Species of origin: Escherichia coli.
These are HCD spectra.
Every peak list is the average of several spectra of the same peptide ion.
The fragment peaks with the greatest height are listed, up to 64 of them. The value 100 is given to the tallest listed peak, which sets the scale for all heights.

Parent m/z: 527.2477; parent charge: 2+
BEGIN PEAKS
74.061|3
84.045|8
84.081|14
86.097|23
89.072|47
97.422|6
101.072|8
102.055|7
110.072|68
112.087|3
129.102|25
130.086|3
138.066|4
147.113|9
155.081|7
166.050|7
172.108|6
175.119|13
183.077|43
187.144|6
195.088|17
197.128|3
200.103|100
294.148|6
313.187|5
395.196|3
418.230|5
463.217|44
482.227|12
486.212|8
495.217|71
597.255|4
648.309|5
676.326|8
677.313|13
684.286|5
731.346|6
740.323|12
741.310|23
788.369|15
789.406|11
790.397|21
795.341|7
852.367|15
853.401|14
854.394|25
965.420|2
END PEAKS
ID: AQLGSN[+0.9840]STM[+15.9949]K, probability 99%
Modifications: deamidation on N6 and oxidation on M9; Calculated mass: 1052.4808 Da; Bond coverage: 8 of 9; Taxon: Escherichia coli; Order taken from the database: A1-Q2
Matched peaks:
74.061 T immonium
84.045 Q-NH3 immonium
84.081 K-NH3 immonium
86.097 L/I immonium
101.072 Q immonium
129.102 y1-H2O
130.086 y1-NH3
147.113 y1
172.108 a2
183.077 b2-NH3
200.103 b2
294.148 y2
313.187 b3
395.196 y3
418.230 y4-CH4SO
482.227 y4
597.255 y5
677.313 y7-CH4SO
684.286 y6
741.310 y7
790.397 y8-CH4SO
854.394 y8
965.420 y9-NH3